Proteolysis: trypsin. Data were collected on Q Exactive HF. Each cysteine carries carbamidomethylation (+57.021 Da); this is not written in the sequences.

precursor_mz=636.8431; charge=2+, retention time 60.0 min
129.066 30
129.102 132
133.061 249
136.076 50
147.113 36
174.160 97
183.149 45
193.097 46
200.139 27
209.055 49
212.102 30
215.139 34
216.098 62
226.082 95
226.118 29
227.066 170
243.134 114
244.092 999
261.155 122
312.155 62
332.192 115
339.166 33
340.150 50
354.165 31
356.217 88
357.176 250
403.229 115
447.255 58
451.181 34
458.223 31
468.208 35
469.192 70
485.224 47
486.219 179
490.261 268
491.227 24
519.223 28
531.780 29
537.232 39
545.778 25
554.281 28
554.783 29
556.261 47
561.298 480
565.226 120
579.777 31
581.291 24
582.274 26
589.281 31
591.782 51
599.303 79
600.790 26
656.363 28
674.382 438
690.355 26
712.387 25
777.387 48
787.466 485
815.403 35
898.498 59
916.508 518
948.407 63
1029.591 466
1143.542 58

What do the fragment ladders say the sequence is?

For the precursor at m/z 636.8431 in charge state 2+, the neutral mass is 1271.672 Da.

Reading from the C-terminal end, the y series starts at water plus a proton (19.018):
y1 147.113: +128.095 = K
y2 261.155: +114.042 = N
y3 332.192: +71.037 = A
y4 403.229: +71.037 = A
y5 490.261: +87.032 = S
y6 561.298: +71.037 = A
y7 674.382: +113.084 = L/I
y8 787.466: +113.084 = L/I
y9 916.508: +129.042 = E
y10 1029.591: +113.083 = L/I
Interval from the last y ion to the full peptide (MH+): 243.09 = maybe D + Q, or E + N, or G + W; order not shown

b ions: N-terminus first, starting mass one proton (1.007):
b2 244.092: +243.085 = maybe D + Q, or E + N, or G + W; order not shown
b3 357.176: +113.084 = L/I
b4 486.219: +129.043 = E
b5 599.303: +113.084 = L/I
b6 712.387: +113.084 = L/I

Putting the steps together: {243.085}LELLASAANK. This is not a full sequence. Each L may be isoleucine.

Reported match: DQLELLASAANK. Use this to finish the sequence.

Gap 243.085 -> DQ (243.086)
Total: 1271.672 Da calculated, 1271.672 Da from the precursor.

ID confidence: 99%
Fragment annotation:
147.11  y1
261.16  y2
332.19  y3
403.23  y4
490.26  y5
561.30  y6
674.38  y7
787.47  y8
916.51  y9
1029.59  y10
244.09  b2
357.18  b3
486.22  b4
599.30  b5
712.39  b6
129.10  y1-H2O
898.50  y9-H2O
226.08  b2-H2O
227.07  b2-NH3
339.17  b3-H2O
340.15  b3-NH3
468.21  b4-H2O
469.19  b4-NH3
581.29  b5-H2O
582.27  b5-NH3
216.10  a2
458.22  a4
215.14  LE-CO internal
243.13  LE internal
356.22  LEL internal